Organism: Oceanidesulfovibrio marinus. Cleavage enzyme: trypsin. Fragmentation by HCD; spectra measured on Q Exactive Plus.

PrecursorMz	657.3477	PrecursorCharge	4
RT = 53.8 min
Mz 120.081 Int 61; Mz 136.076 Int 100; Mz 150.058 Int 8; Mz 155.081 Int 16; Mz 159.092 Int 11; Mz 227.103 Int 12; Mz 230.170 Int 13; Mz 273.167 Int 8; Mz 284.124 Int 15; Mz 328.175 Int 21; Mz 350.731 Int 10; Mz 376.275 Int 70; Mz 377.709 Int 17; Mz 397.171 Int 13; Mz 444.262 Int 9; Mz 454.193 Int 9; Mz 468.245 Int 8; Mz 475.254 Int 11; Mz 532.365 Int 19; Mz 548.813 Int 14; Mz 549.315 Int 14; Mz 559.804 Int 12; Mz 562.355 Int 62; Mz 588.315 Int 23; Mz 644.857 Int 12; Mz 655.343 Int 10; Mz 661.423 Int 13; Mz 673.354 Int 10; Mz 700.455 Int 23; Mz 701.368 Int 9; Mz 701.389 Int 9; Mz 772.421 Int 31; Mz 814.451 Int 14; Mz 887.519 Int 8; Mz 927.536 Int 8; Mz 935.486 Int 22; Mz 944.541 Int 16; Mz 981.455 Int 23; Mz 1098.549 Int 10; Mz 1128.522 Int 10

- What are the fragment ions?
  376.28 y1 +K(+229.16); 562.36 y2 +W; 661.42 y3 +V; 887.52 y5 +PE; 444.26 y5^2+; 944.54 y6 +G; 475.25 b2 +(+229.16)-MN; 673.35 b4 +PT; 772.42 b5 +V; 935.49 b6 +Y; 1098.55 b7 +Y; 273.17 y2-17^2+; 549.32 y8-17^2+; 655.34 b4-18; 155.08 GP internal; 227.10 PE internal; 284.12 GPE internal; 136.08 Imm-Y; 159.09 Imm-W; 230.17 cleaved tag

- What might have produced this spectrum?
  (+229.16)-MNPTVYYIEGDGIGPEVWK(+229.16), 0.99

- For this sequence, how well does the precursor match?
  The calculated m/z is 657.3461, so the error is +2.4 ppm.

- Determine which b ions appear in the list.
  b2, b4, b5, b6 and b7.

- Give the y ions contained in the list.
  y1, y2, y3, y5 and y6.

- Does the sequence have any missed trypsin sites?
  Missed cleavages: none.